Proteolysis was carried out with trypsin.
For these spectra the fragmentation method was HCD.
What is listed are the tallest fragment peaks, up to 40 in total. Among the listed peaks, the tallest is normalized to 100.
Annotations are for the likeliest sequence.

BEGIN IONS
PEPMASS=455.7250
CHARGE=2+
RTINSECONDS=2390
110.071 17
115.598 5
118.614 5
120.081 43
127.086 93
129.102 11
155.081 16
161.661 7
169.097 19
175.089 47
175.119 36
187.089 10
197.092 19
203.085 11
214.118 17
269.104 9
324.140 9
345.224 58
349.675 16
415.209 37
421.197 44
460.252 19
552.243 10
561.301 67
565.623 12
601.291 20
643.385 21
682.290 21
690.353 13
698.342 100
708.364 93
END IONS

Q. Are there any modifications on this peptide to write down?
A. Yes, the peptide carries deamidation on N5.

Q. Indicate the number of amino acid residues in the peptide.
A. Its length is 8 residues.

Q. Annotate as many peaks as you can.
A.
- 175.119: y1
- 345.224: y3
- 460.252: y4
- 561.301: y5
- 708.364: y6
- 203.085: b2
- 690.353: y6-H2O
- 175.089: a2
- 120.081: immonium F

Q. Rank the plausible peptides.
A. AMFTN[Deamidated]GLR
Posterior probability: 0.99

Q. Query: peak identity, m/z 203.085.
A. m/z: 203.085 | Ion: b2 | Description: the first 2 residues (AM), charge 1+

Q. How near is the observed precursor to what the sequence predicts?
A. Theoretical m/z 455.7262; mass error -2.6 ppm.